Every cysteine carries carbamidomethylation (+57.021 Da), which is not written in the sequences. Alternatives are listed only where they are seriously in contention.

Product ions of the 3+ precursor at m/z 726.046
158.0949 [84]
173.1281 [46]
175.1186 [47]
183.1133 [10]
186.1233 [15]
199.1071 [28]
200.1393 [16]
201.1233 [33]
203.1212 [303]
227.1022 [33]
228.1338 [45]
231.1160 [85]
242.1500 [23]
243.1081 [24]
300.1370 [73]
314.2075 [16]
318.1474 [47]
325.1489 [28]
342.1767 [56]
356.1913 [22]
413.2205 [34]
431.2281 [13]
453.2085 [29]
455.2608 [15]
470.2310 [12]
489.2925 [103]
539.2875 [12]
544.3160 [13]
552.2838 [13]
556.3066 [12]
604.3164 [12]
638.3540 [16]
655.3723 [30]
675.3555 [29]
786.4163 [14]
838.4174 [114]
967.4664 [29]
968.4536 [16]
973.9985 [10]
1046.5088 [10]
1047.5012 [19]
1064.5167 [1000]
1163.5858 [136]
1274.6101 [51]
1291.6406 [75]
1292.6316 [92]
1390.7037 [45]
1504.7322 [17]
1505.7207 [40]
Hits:
1) MVSLLQNVQVPEYADWKR, very high
Share of listed intensity explained: 88%
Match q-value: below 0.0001
Protein: mRNA 3'-end-processing protein RNA14 (SMACR_08606, A0A8S8ZT32)
Order not fixed by the main ion series: M1-V2, Q6-N7, W16-K17
Peak assignments:
* 175.12 = y1 +R
* 489.29 = y3 +WK
* 604.32 = y4 +D
* 675.36 = y5 +A
* 838.42 = y6 +Y
* 967.47 = y7 +E
* 1064.52 = y8 +P
* 1163.59 = y9 +V
* 1291.64 = y10 +Q
* 1390.70 = y11 +V
* 231.12 = b2 +MV
* 318.15 = b3 +S
* 431.23 = b4 +L
* 544.32 = b5 +L
* 786.42 = b7 +QN
* 158.09 = y1-17
* 1046.51 = y8-18
* 1274.61 = y10-17
* 300.14 = b3-18
* 413.22 = b4-18
* 203.12 = a2
* 173.13 = int. SL-28
* 183.11 = int. SL-18
* 199.11 = int. PE-28
* 200.14 = int. VQ-28
* 201.12 = int. SL
* 227.10 = int. PE
* 228.13 = int. VQ
* 242.15 = int. LQ
* 243.11 = int. QN
* 314.21 = int. SLL
* 342.18 = int. QNV
* 356.19 = int. LQN
* 455.26 = int. LQNV

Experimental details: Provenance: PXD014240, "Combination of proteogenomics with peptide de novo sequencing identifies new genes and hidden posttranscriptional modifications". Species: Sordaria macrospora. The sample: strain: R19027 (wild type); genotype: wild type; genome: PRJNA391581; material: mycelium; time: 7 days; medium: BMM liquid medium; method: trypsin digestion, pH 8. Cleaved with trypsin.